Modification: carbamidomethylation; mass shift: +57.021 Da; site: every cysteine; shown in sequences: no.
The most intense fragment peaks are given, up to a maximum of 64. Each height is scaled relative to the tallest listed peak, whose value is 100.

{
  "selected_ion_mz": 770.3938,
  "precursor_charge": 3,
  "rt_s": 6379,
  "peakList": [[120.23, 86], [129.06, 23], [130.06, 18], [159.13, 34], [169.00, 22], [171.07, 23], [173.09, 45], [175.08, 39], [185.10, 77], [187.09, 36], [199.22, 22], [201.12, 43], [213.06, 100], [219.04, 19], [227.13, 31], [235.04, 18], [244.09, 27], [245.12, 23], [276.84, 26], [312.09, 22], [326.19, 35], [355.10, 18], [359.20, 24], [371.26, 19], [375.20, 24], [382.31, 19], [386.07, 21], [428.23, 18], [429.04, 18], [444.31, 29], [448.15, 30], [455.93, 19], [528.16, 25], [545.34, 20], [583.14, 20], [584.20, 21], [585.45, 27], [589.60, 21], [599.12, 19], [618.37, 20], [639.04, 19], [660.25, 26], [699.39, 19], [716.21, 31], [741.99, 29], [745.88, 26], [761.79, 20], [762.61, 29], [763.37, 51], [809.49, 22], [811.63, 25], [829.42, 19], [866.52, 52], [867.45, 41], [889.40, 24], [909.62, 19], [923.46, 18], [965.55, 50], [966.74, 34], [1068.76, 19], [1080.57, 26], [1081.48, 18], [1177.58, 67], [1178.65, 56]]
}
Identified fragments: y1 = 175.08; y3 = 375.20; y5++ = 326.19; y7 = 809.49; y8 = 866.52; y9 = 965.55; y10 = 1080.57; y11 = 1177.58; y11++ = 589.60; y12++ = 639.04; b7 = 716.21; b8 = 829.42; y2-H2O = 244.09; b15-H2O++ = 741.99; F immonium = 120.23; y9 M+1 = 966.74; y10 M+1 = 1081.48; y11 M+1 = 1178.65
Likeliest peptide: MAMPEVGIGFVPDVGGTYLLSR [0.99]
Modifications: none
Formula: C104H165N25O30S2
Calculated monoisotopic mass: 2308.1596 Da
Mass error: +0.0 ppm
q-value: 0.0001
Organism: Mycolicibacterium smegmatis
Order not fixed by the main ion series: M1-G7, G9-F10, G16-T17, Y18-L19, L20-S21

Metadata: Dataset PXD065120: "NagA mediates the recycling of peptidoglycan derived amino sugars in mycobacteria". Organism(s): Mycolicibacterium smegmatis. Recorded for this sample: material: whole cells; medium: Middlebrook 7H9; time: mid-exponential phase (OD600 0.8); genotype: nagA deletion mutant. The digestion used trypsin. The instrument in this experiment was Orbitrap Fusion. Expect fragment mass errors of up to 0.5 m/z.